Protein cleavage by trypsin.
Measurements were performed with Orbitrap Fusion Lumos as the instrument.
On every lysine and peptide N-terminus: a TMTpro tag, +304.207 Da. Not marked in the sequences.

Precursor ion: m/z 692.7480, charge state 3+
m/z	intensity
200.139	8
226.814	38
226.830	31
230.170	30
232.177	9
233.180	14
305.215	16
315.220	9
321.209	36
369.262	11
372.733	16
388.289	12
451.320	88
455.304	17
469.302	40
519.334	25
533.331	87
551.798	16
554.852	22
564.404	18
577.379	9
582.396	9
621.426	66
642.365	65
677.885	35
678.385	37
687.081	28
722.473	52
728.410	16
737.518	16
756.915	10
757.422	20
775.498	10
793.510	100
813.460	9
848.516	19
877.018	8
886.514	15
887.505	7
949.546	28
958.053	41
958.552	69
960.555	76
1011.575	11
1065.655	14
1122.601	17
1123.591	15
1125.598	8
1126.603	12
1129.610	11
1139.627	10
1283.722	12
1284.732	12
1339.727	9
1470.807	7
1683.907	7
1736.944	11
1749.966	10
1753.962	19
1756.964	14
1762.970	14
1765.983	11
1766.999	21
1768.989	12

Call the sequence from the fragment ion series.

The precursor is at m/z 692.7480, its charge is 3+, and its neutral mass is 2075.222 Da.

Series: y; read from: C-terminus; start: water plus a proton (19.018):
y1 451.320: +432.302 = K(+304.21)
y2 564.404: +113.084 = L/I
y3 621.426: +57.022 = G
y4 722.473: +101.047 = T
y5 793.510: +71.037 = A
y? 1011.575: +218.065 = a gap consistent with A + M(+15.99), or M + S
y? 1339.727: +328.152 = a gap (residues unknown)
From the final y ion to the full peptide (MH+): 736.50 = K(+304.21) with the terminal +304.21

Stepping through the b ions from the N-terminus, beginning from a proton (1.007):
b1 737.518: +736.511 = K(+304.21) with the terminal +304.21
b? 1065.655: +328.137 = a gap (residues unknown)
b? 1283.722: +218.067 = a gap consistent with A + M(+15.99), or M + S

Together the steps give K{328.137}{218.067}ATGLK, with each open stretch written as its mass. Each L may be isoleucine.

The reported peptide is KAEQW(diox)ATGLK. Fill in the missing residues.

328.137 Da is AEQ, whose residues add up to 328.138.
218.067 Da is W(diox), whose residues add up to 218.069.
Its calculated mass is 2075.220 Da, and the precursor gives 2075.222.

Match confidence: fairly high
Identified fragments:
ion	m/z
intact tag	305.22
b1(2+)	369.26
y1	451.32
b3(2+)	469.30
b4(2+)	533.33
y2	564.40
y3	621.43
b5(2+)	642.37
b6(2+)	677.89
b6(2+) M+1	678.39
y4	722.47
b7(2+)	728.41
b1	737.52
b8(2+)	756.92
y5-18	775.50
y5	793.51
b9(2+)	813.46
y6	1011.58
b4	1065.66
b5	1283.72
b5 M+1	1284.73
y9	1339.73